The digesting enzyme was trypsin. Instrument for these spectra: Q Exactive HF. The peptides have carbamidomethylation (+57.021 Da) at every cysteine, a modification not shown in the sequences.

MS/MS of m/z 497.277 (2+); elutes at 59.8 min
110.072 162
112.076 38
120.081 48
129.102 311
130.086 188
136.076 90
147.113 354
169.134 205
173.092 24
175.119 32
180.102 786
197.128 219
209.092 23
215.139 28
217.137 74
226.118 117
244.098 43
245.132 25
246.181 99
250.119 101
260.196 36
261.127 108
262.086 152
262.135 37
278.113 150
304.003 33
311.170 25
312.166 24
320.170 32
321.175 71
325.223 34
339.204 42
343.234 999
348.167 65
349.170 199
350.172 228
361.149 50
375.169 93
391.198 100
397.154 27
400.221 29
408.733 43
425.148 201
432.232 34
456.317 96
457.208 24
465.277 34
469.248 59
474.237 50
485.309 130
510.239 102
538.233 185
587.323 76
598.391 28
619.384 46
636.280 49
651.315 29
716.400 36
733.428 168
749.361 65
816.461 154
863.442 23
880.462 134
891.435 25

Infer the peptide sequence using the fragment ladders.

Converting the precursor at m/z 497.277 (2+) to neutral mass gives 992.539 Da.

From a start of water plus a proton (19.018), the y ions read from the C-terminal end:
y1 147.113: +128.095 = K
y2 246.181: +99.068 = V
y3 343.234: +97.053 = P
y4 456.317: +113.083 = L/I
y5 619.384: +163.067 = Y
y6 733.428: +114.044 = N
y7 880.462: +147.034 = M(+15.99)
Intact peptide (MH+) less the final y ion: 113.08 = L/I

b series, read from the N-terminus, beginning at a proton (1.007):
b2 261.127: +260.120 = tentatively L/I + M(+15.99), or P + Y, order unknown
b3 375.169: +114.042 = N
b4 538.233: +163.064 = Y
b5 651.315: +113.082 = L/I
Interval from the last b ion to the full peptide (MH+ less H2O): 324.22 = a stretch that the mass alone does not identify

The matching sequence is IM(ox)NYIPVK, which has a calculated mass of 992.536 Da. Telling L from I takes more than these masses.

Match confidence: 0.99
Explained peaks: 343.234 is y3; 147.113 is y1; 129.102 is y1-H2O; 197.128 is b2-CH4SO; 425.148 is internal M(ox)NY; 130.086 is y1-NH3; 538.233 is b4; 733.428 is y6; 816.461 is y7-CH4SO; 880.462 is y7; 261.127 is b2; 510.239 is a4; 391.198 is internal NYI; 246.181 is y2; 456.317 is y4; 375.169 is b3; 136.076 is imm(Y); 587.323 is b5-CH4SO; 474.237 is b4-CH4SO; 619.384 is y5; 716.400 is y6-NH3; 465.277 is precursor-CH4SO^2+; 325.223 is y3-H2O; 651.315 is b5; 311.170 is b3-CH4SO